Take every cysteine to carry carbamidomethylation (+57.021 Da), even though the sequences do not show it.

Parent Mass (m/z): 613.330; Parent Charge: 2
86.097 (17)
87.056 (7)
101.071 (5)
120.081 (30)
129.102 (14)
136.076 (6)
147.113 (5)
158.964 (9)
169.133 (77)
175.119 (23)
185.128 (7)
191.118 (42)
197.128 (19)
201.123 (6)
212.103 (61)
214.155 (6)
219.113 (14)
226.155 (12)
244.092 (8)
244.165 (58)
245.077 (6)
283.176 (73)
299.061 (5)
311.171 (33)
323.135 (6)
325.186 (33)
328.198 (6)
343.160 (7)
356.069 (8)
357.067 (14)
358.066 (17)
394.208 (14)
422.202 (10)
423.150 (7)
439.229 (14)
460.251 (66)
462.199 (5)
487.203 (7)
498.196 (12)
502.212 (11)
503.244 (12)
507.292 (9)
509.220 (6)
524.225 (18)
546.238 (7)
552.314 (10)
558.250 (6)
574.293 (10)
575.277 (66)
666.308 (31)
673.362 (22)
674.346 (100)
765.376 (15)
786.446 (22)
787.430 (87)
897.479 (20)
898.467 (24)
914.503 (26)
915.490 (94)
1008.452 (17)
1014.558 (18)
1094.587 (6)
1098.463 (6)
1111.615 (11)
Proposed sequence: GGPVQIVN(+0.98)GVER (prob. 0.99)
Monoisotopic mass: 1224.6463 Da | Cleavages seen: 8 of 11 | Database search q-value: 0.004 | Source protein: Subtilase family protein (Modular protein) (NCAV_1557, A0A2K5ASV5) | Location: 375-386
Peak assignments:
y6: 674.346
y8: 915.490
y7: 787.430
internal PV-CO: 169.133
a4: 283.176
y5: 575.277
y4: 460.251
b3: 212.103
b4: 311.171
internal PVQ: 325.186
y8-NH3: 898.467
y1: 175.119
y8-H2O: 897.479
internal PV: 197.128
y9: 1014.558
immonium L/I: 86.097
b5: 439.229
y10: 1111.615
b6: 552.314
b5-NH3: 422.202
a2: 87.056
y10-NH3: 1094.587
y5-NH3: 558.250
immonium Q: 101.071

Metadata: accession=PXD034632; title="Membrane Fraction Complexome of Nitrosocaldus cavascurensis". The material is from Candidatus Nitrosocaldus cavascurensis. Conditions of this sample: material: cell membrane fraction; medium: freshwater medium with 1 mM ammonium chloride and 1 mM pyruvate; setting: bioreactor batch culture at 68 °C, pH 7.0; extract: n-dodecyl-beta-D-maltoside solubilized membrane proteins, blue-native PAGE gel bands. Digestion enzyme: trypsin. Run on Q Exactive HF. Multiply charged fragments may be listed at their singly charged m/z, since the data were charge-deconvoluted.